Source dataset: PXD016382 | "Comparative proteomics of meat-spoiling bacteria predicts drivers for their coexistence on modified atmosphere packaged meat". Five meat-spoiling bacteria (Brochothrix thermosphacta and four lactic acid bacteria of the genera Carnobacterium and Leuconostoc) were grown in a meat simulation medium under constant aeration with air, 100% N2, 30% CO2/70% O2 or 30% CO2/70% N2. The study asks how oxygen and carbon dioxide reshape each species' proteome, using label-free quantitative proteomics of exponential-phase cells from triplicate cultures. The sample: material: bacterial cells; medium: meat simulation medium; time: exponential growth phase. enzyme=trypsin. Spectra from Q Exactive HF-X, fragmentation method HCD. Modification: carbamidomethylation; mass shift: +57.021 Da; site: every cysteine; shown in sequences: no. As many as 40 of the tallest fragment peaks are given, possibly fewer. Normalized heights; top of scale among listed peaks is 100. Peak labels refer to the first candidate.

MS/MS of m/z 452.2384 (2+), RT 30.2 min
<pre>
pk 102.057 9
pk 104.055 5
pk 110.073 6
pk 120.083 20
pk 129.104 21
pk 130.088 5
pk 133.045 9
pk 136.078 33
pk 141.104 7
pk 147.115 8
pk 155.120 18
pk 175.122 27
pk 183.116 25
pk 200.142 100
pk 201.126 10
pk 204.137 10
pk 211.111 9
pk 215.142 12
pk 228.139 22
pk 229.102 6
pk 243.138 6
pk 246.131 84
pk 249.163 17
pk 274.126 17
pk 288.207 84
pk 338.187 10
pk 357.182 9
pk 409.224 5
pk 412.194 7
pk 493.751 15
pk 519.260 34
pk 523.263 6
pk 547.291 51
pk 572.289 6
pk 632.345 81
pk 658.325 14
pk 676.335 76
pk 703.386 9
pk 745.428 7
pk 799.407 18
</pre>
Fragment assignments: 175.122 -> y1 +R, 288.207 -> y2 +I, 547.291 -> y5 +GSD, 676.335 -> y6 +E, 228.139 -> b2 +NL, 357.182 -> b3 +E, 658.325 -> y6-18, 211.111 -> b2-17, 200.142 -> a2, 215.142 -> int(LE-28), 243.138 -> int(LE), 102.057 -> imm. E
Candidate: NLEGSDIR (confidence 98%)
Modifications: none; Formula: C36H62N12O15; Theoretical neutral mass: 902.4458 Da; Matched intensity: 46%; Bonds covered: 4 of 7; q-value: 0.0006; Source protein: DNA topoisomerase 4 subunit B (parE, A0A1D2L0P2); Observed mass: 902.462 Da